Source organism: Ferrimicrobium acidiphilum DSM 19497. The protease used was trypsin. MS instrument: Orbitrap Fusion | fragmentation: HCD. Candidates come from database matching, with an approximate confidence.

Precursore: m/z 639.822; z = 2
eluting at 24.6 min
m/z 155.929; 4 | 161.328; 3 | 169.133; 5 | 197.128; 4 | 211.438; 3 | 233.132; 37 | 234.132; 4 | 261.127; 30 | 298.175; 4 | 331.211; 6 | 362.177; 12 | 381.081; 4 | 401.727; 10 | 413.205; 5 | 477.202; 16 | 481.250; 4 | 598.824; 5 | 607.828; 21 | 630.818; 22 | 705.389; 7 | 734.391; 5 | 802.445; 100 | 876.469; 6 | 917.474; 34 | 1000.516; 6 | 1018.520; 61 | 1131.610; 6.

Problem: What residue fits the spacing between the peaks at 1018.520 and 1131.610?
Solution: The two peaks differ by 113.090; this matches leucine or isoleucine (L/I), residue mass 113.084.

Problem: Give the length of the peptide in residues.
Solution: Residue count: 12.

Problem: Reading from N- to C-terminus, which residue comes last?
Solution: Arginine (R).

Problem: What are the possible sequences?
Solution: M[Oxidation]LTDPSSTVGVR - 99%

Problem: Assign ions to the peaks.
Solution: 331.211 is y(3), 705.389 is y(7), 802.445 is y(8), 401.727 is y(8)++, 917.474 is y(9), 1018.520 is y(10), 1131.610 is y(11), 261.127 is b(2), 362.177 is b(3), 477.202 is b(4), 1000.516 is y(10)-H2O, 197.128 is b(2)-CH4SO, 298.175 is b(3)-CH4SO, 413.205 is b(4)-CH4SO, 233.132 is a(2), 607.828 is p-CH4SO++, 630.818 is p-H2O++

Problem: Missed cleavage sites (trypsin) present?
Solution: No missed cleavages.

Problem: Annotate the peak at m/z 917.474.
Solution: That's y(9) at m/z 917.474, in other words the last 9 residues (DPSSTVGVR), charge 1+.